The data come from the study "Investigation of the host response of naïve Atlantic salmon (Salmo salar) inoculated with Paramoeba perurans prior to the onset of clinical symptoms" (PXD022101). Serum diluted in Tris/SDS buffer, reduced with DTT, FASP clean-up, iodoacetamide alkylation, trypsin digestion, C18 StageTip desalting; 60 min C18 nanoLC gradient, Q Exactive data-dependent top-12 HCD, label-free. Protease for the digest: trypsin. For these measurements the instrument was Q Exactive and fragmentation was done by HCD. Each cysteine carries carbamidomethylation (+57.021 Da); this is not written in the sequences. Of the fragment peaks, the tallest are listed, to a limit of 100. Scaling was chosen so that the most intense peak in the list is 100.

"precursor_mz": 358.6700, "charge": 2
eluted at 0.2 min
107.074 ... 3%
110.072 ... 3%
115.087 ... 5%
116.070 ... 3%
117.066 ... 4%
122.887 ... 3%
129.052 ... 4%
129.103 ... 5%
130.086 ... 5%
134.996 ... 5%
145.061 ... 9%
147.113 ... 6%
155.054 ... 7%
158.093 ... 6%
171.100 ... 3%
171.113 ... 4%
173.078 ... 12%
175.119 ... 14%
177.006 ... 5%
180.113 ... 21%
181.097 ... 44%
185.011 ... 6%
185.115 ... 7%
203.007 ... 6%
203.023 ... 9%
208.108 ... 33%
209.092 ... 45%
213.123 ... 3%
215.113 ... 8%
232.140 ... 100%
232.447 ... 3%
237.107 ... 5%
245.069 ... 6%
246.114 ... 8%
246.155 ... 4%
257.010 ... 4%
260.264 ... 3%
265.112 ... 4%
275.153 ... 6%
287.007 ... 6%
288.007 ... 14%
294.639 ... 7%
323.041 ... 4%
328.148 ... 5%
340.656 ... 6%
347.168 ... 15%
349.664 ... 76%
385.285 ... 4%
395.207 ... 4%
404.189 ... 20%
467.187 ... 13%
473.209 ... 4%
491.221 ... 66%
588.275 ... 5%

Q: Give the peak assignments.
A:
232.14: y2+
349.66: precursor-H2O++
491.22: y5+
209.09: b2-NH3+
208.11: b2-H2O+
404.19: y4+
347.17: y3+
175.12: y1+
467.19: b5-H2O+
145.06: internal SG
246.11: y5++
215.11: y2-NH3+
294.64: y6++
158.09: y1-NH3+
588.28: y6+
237.11: y5-H2O++
117.07: internal SG-CO
473.21: y5-H2O+

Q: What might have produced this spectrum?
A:
#1 QPSGDGR	99%

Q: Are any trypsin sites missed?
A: It has none.

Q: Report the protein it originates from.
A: Lectin (LOC106597314, A0A1S3QVR5), residues 140 to 146.